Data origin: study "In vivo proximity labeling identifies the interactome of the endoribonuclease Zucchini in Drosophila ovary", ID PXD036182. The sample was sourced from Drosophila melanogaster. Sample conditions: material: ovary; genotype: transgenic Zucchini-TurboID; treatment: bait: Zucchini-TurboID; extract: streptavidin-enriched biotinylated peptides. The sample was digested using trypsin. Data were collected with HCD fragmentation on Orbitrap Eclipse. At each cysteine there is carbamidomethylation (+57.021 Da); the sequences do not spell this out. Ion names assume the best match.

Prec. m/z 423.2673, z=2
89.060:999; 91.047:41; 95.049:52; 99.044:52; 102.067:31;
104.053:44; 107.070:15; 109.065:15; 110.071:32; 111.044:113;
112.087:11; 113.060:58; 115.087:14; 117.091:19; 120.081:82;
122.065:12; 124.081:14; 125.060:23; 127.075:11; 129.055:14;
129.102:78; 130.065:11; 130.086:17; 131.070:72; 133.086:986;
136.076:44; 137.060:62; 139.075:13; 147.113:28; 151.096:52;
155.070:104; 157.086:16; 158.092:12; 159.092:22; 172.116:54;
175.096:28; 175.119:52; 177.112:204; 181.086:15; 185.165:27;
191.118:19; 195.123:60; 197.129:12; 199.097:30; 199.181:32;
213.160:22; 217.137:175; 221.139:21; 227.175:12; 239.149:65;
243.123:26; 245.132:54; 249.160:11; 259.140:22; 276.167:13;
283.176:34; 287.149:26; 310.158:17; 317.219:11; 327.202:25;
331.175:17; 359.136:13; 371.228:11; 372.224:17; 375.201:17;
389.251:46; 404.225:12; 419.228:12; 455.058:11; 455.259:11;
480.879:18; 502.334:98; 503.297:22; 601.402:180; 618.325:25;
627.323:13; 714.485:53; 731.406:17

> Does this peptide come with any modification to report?
No, nothing to report.

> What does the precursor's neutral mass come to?
The m/z less the proton mass (1.00728), all multiplied by 2, is 844.520 Da.

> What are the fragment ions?
601.402 = y5; 217.137 = a2; 502.334 = y4; 245.132 = b2; 714.485 = y6; 175.119 = y1; 389.251 = y3; 104.053 = M immonium; 259.140 = y2-NH3; 372.224 = y3-NH3; 276.167 = y2; 158.092 = y1-NH3; 112.087 = R-NH3 immonium

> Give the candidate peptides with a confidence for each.
#1 MLVLLTR	99%

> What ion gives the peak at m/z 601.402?
m/z 601.402 is due to y5, that is, the last 5 residues (VLLTR), charge 1+.

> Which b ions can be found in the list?
b2.